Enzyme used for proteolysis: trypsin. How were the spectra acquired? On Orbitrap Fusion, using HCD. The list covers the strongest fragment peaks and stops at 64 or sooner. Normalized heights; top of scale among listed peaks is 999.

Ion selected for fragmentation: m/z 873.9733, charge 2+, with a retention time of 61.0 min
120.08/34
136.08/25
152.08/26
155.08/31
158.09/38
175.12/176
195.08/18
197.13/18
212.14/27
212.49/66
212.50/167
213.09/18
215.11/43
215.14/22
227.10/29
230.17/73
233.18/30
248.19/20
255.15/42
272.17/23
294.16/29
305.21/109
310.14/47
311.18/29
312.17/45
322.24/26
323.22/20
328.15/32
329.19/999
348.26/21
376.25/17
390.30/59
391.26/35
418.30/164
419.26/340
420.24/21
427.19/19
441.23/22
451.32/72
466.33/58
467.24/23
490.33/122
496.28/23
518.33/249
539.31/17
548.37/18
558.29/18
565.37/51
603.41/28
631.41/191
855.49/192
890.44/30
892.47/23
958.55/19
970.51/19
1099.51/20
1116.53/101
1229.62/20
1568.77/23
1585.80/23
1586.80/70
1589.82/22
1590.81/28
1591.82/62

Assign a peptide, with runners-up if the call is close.
(+304.21)-NVLPETLMTDGPR [almost certain, 99%]

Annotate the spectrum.
155.08,int(GP)
158.09,y1-17
175.12,y1
197.13,int(TL-18)
215.14,int(TL)
227.10,int(PE)
255.15,y2-17
272.17,y2
305.21,intact tag
310.14,int(PET-18)
311.18,y3-18
312.17,y3-17
328.15,int(PET)
329.19,y3
391.26,a1
419.26,b1
427.19,y4-17
441.23,int(LPET)
490.33,a2
518.33,b2
603.41,a3
631.41,b3
890.44,y8
958.55,b6
1099.51,y10-17
1116.53,y10
1229.62,y11